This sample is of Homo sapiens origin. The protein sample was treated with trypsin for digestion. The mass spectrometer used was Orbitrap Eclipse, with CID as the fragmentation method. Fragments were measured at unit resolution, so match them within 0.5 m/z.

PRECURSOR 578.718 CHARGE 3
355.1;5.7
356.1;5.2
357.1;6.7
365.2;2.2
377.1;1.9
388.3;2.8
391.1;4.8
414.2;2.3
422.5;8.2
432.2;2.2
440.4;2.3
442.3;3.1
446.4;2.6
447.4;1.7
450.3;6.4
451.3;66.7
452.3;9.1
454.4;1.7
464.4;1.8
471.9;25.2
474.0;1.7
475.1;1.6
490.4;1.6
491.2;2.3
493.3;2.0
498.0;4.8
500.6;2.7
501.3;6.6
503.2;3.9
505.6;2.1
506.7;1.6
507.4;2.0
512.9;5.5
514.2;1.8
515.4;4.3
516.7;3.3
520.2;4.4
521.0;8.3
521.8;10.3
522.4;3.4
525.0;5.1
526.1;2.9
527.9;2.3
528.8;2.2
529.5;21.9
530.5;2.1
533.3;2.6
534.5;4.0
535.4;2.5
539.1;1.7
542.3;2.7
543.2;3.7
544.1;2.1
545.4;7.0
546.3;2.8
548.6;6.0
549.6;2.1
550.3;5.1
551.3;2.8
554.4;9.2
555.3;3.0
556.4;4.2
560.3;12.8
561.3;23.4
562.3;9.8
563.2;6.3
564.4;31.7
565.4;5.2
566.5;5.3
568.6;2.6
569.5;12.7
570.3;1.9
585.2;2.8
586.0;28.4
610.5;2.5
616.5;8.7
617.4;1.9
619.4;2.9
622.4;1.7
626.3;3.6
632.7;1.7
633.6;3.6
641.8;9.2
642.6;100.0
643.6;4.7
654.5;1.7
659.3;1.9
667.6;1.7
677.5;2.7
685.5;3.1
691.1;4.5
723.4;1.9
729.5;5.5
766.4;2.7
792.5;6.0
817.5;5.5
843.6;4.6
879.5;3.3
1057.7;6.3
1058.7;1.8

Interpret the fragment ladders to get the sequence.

Taking the precursor at m/z 578.718 with its charge of 3+, we get a neutral mass of 1733.132 Da.

y-ion ladder, read starting at the C-terminus, from H2O plus a proton (19.018):
y1 451.3: +432.3 = K(+304.21)
y2 564.4: +113.1 = L/I
y3 677.5: +113.1 = L/I
y4 792.5: +115.0 = D
Last y -> MH+ (whole peptide): 941.6 = residues not identified by this step

With a proton (1.007) as the starting point, the b ladder from the N-terminus reads:
b 729.5: +728.5 = residues not identified by this step
b 843.6: +114.1 = N
b 1057.7: +214.1 = possibly D + V, or L/I + T (order not shown)
(MH+ - H2O) less the final b ion: 658.4 = residues not identified by this step

b 843.6 plus y 792.5 differs from the neutral mass plus two protons by 99.0 = V

Partial sequence: [728.5 Da]NVDLLK[+304.2071]. L stands for leucine or isoleucine, which have the same mass.

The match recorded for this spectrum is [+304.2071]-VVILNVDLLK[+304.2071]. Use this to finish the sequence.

[+304.2071]-VVIL weighs 728.512, for the gap of 728.5.
Whole peptide: calculated 1733.131 Da, measured 1733.132.

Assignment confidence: 99%
Peak identities:
mz,ion
451.3,y_1
564.4,y_2
677.5,y_3
792.5,y_4
560.3,y_7++
729.5,b_4
843.6,b_5
422.5,b_5++
471.9,b_6++
1057.7,b_7
529.5,b_7++
586.0,b_8++
642.6,b_9++
616.5,b_3 or y_8++
452.3,y_1 M+1
565.4,y_2 M+1
1058.7,b_7 M+1